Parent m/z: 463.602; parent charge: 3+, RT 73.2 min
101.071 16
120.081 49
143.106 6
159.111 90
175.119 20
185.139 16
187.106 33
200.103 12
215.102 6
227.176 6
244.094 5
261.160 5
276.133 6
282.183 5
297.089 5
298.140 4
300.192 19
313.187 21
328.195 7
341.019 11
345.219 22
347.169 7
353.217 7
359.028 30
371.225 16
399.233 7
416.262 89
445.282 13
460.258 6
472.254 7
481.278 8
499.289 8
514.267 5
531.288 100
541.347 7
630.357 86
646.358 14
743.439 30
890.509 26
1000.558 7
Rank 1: SVLAQFLVDAGIR
Confidence: 0.99
Also possible: -
Chemical formula: C63H105N17O18; Monoisotopic mass: 1387.7823 Da; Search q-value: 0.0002; Stretches of unproven order: S1-V2, A10-I12
Fragment ions:
immonium Q 101.071
immonium F 120.081
a2 159.111
y1 175.119
b2 187.106
int(AQ) 200.103
int(VD) 215.102
int(DAG) 244.094
int(FL) 261.160
int(QF) 276.133
b3-H2O 282.183
b3 300.192
int(LAQ) 313.187
y3-NH3 328.195
int(AQF) 347.169
b4-H2O 353.217
b4 371.225
y4-NH3 399.233
y4 416.262
int(LAQF) 460.258
b5-H2O 481.278
b5 499.289
y5-NH3 514.267
y5 531.288
y6 630.357
b6 646.358
y7 743.439
y8 890.509
y9-H2O 1000.558

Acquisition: Proteolysis: trypsin.